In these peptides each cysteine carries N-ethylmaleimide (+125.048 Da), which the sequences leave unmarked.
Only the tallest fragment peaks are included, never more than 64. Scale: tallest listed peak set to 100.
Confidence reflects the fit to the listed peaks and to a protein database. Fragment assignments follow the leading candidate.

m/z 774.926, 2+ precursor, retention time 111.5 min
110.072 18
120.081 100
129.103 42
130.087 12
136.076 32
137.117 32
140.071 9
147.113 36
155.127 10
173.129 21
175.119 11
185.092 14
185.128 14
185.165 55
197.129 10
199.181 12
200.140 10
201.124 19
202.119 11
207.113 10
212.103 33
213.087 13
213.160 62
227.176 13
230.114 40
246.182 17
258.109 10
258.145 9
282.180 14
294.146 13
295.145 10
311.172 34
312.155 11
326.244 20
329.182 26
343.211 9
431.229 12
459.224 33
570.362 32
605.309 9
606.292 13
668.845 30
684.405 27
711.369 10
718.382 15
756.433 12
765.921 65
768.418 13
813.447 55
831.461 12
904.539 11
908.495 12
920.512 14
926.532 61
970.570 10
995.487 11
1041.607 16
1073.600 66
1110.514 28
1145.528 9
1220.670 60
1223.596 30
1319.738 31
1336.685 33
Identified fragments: immonium F = 120.081, y1-H2O = 129.103, y1-NH3 = 130.087, y1 = 147.113, internal TV-CO = 173.129, internal TV = 201.124, a2 = 202.119, b2-H2O = 212.103, b2-NH3 = 213.087, b2 = 230.114, y2 = 246.182, internal FF = 295.145, b3-H2O = 311.172, b3-NH3 = 312.155, b3 = 329.182, b4-NH3 = 459.224, y5 = 570.362, b5-H2O = 605.309, b5-NH3 = 606.292, y6 = 684.405, prec-H2O++ = 765.921, y7 = 813.447, y8 = 926.532, y9 = 1073.600, y10 = 1220.670, y11 = 1319.738
Peptide call: QTVFFIENPQVVK
Probability: 99%
Modified residues: none | Molecular formula: C73H113N17O20 | Protein match: type I protein arginine methyltransferase (Art3, Q9VFB3) | Location: 467-479 | Protein's organism: Drosophila melanogaster | Measured neutral mass: 1547.837 Da | Residues whose order the peaks leave open: Q1-T2, P9-V11

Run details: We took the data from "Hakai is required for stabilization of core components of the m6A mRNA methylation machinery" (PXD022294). The origin of the sample is Drosophila melanogaster. Sample conditions: strain: S2R+; material: cells; silac mix: Hakai knockdown (heavy) vs lacZ control knockdown (light), forward. The digesting enzyme was trypsin. Instrument used: Q Exactive Plus. Fragmentation used: HCD.